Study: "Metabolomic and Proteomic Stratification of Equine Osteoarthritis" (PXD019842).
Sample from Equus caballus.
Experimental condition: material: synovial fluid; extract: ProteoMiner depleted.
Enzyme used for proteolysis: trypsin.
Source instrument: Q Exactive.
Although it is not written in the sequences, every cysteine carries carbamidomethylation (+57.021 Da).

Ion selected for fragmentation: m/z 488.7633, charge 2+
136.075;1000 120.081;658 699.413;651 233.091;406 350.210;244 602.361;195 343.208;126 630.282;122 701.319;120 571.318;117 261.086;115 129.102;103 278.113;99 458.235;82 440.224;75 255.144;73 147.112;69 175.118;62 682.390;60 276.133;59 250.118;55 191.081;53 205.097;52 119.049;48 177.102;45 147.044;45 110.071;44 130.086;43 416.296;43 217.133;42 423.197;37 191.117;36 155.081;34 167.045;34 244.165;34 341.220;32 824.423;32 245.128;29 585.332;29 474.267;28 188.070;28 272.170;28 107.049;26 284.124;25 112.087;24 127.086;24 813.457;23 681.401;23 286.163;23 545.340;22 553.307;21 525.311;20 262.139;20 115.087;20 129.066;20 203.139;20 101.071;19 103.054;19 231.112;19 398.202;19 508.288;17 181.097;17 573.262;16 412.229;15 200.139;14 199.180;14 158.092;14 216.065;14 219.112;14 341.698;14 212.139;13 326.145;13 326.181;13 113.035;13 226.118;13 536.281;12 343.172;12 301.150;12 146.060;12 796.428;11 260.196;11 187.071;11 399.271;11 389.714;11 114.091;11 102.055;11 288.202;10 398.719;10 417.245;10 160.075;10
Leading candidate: YNPGERIK
Certainty: firm, 99%
Mass error: -1.8 ppm | Share of listed intensity explained: 51% | Bonds covered: 7 of 7 | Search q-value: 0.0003 | Source protein: C4a anaphylatoxin (LOC100059239, A0A9L0R7H5) | Peptide ends: one end was not made by the enzyme | Residues whose order the peaks leave open: none
Peaks accounted for: 147.11 is y1, 260.20 is y2, 416.30 is y3, 545.34 is y4, 602.36 is y5, 699.41 is y6, 350.21 is y6 2+, 813.46 is y7, 278.11 is b2, 129.10 is y1-H2O, 130.09 is y1-NH3, 399.27 is y3-NH3, 585.33 is y5-NH3, 681.40 is y6-H2O, 682.39 is y6-NH3, 341.70 is y6-NH3 2+, 796.43 is y7-NH3, 398.72 is y7-NH3 2+, 261.09 is b2-NH3, 250.12 is a2, 127.09 is int PG-CO, 155.08 is int PG, 187.07 is int GE, 284.12 is int PGE, 343.17 is int GER, 440.22 is int PGER, 553.31 is int PGERI, 102.06 is immonium E, 112.09 is immonium R-NH3, 136.08 is immonium Y